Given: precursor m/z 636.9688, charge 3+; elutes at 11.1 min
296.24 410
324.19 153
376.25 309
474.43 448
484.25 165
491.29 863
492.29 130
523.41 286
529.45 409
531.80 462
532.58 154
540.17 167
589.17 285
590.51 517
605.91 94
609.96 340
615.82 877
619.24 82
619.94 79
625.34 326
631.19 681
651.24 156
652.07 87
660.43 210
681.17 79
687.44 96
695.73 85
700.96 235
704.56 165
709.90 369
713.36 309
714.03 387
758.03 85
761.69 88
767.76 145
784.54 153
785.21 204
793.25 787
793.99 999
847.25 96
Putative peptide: C(+57.02)YC(+57.02)M(+15.99)TDDK(+229.16)VDK(+229.16) - 0.99
Modified residues: carbamidomethylation on C1, carbamidomethylation on C3, oxidation on M4, a TMT 6/10/11-plex tag on K8 and a TMT 6/10/11-plex tag on K11
Formula: C73[13C]8H131N17[15N]2O27S3
Monoisotopic mass: 1907.8833 Da
Precursor mass error: +0.7 ppm
Matched intensity: 56%
Bond coverage: 8 of 10
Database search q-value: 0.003
Neutral mass: 1907.885 Da
Fragment assignments:
296.24 410 ?
324.19 153 b2
376.25 309 y1
474.43 448 y4^2+
484.25 165 b3
491.29 863 y2
492.29 130 y2 isotope
523.41 286 ?
529.45 409 y9^3+
531.80 462 y5^2+
532.58 154 ?
540.17 167 ?
589.17 285 ?
590.51 517 y3
605.91 94 ?
609.96 340 ?
615.82 877 ?
619.24 82 ?
619.94 79 ?
625.34 326 ?
631.19 681 b4
651.24 156 b8-18^2+
652.07 87 ?
660.43 210 b8^2+
681.17 79 ?
687.44 96 ?
695.73 85 ?
700.96 235 b9-18^2+
704.56 165 y8-18^2+
709.90 369 b9^2+
713.36 309 y8^2+
714.03 387 ?
758.03 85 ?
761.69 88 ?
767.76 145 b10^2+
784.54 153 y9-18^2+
785.21 204 ?
793.25 787 y9^2+
793.99 999 ?
847.25 96 b6

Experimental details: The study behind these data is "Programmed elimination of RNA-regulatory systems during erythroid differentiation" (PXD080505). The study's record names Homo sapiens and Mus musculus. Proteins were subjected to digestion with trypsin. The peptide ions were fragmented by CID. Fragments were measured at unit resolution, so match them within 0.5 m/z.